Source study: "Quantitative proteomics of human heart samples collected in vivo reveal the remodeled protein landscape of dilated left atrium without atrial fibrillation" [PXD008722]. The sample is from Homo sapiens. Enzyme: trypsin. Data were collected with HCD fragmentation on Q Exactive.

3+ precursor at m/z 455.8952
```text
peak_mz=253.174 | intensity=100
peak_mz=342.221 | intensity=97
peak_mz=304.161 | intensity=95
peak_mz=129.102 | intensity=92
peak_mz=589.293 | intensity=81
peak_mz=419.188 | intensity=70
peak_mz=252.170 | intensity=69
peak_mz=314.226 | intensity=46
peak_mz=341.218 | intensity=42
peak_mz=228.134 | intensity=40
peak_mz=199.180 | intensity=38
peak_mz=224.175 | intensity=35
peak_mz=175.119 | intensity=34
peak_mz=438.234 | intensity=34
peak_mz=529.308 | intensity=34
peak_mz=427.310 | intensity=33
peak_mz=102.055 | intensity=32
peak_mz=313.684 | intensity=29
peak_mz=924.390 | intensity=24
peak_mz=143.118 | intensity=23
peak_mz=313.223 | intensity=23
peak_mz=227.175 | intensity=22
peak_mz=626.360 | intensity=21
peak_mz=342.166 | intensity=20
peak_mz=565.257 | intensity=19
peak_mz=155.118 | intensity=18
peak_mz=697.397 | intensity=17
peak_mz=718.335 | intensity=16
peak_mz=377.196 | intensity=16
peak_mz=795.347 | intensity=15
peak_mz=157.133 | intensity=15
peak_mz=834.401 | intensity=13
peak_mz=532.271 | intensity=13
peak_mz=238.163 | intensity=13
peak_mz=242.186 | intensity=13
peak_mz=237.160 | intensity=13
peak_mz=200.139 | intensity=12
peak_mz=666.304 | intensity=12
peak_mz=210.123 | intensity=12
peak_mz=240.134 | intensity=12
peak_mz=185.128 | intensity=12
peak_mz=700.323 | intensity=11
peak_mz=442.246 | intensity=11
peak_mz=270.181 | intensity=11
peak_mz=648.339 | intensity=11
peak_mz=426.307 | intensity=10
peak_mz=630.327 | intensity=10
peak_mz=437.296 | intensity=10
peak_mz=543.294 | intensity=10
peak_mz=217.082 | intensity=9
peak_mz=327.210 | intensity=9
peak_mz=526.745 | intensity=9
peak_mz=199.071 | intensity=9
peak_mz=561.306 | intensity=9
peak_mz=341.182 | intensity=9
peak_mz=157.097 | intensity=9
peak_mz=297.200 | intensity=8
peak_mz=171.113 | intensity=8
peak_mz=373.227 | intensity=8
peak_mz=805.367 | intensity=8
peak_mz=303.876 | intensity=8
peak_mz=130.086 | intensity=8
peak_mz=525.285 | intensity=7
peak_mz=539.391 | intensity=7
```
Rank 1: KLMSTSEGIDER 0.99
Chemical formula: C55H96N16O22S | Theoretical neutral mass: 1364.6606 Da | Precursor error: +2.3 ppm | Matched intensity: 30% | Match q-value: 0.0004 | Source protein: Unconventional myosin-XVIIIb (MYO18B, Q8IUG5) | Position in protein: 1283-1294 | Protein's organism: Homo sapiens | Observed mass: 1364.664 Da
Matched peaks:
m/z 304.161: y2
m/z 589.293: y5
m/z 419.188: y3
m/z 224.175: b2-18
m/z 175.119: y1
m/z 102.055: immonium E
m/z 718.335: y6
m/z 834.401: b8
m/z 532.271: y4
m/z 242.186: b2
m/z 700.323: y6-18
m/z 442.246: b4-18
m/z 648.339: b6
m/z 630.327: b6-18
m/z 543.294: b5-18
m/z 561.306: b5
m/z 373.227: b3
m/z 805.367: y7